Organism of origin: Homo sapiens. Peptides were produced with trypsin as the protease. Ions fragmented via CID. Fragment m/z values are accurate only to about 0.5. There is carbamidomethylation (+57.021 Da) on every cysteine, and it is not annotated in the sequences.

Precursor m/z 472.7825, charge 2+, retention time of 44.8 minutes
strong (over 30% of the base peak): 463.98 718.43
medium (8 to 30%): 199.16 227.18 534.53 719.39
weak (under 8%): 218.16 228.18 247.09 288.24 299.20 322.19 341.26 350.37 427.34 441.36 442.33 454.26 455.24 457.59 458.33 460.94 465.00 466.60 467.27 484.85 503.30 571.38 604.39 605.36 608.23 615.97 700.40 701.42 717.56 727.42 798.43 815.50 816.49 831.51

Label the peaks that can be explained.
199.16,a2
218.16,y2
227.18,b2
341.26,b3
442.33,b4
463.98,precursor-H2O^2+
503.30,y4
604.39,y5
605.36,y5 13C
700.40,y6-H2O
718.43,y6
719.39,y6 13C
727.42,b6
798.43,b7
831.51,y7

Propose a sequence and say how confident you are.
LINTWVAK, very high, 99%

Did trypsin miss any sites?
Missed sites: 0.

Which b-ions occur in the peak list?
b2, b3, b4, b6 and b7.

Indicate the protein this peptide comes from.
Plasma protease C1 inhibitor (SERPING1, P05155), residues 261 to 268.

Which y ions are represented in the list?
y2, y4, y5, y6 and y7.